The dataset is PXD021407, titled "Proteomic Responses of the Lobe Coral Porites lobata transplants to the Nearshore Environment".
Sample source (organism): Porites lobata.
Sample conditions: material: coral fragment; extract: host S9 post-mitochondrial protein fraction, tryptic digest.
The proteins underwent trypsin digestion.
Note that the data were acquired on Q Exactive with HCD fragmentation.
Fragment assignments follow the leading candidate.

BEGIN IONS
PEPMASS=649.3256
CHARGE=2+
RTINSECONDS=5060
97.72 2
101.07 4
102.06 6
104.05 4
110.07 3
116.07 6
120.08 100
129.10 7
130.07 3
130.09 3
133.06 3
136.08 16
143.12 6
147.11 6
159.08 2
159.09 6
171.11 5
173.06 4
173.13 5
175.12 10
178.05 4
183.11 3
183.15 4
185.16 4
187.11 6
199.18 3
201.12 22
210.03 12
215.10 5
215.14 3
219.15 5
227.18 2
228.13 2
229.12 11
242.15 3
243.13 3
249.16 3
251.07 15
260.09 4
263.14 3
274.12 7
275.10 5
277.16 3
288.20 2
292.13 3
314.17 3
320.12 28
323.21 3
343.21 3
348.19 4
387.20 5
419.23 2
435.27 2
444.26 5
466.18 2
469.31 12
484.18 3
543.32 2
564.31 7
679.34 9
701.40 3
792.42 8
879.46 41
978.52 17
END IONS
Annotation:
y1: 175.12
y2: 288.20
y3: 435.27
y4: 564.31
y5: 679.34
y6: 792.42
y7: 879.46
y8: 978.52
b2: 173.06
b3: 320.12
a3: 292.13
int SL-CO: 173.13
int SL-H2O: 183.11
int VS: 187.11
int SL: 201.12
int LD: 229.12
imm(E): 102.06
imm(F): 120.08
What it could be:
#1 DGFVSLDEFLR (confidence 99%)
Modified residues: none; Calculated monoisotopic mass: 1296.6350 Da; Precursor error: +1.3 ppm; Share of listed intensity explained: 57%; Precursor neutral mass: 1296.637 Da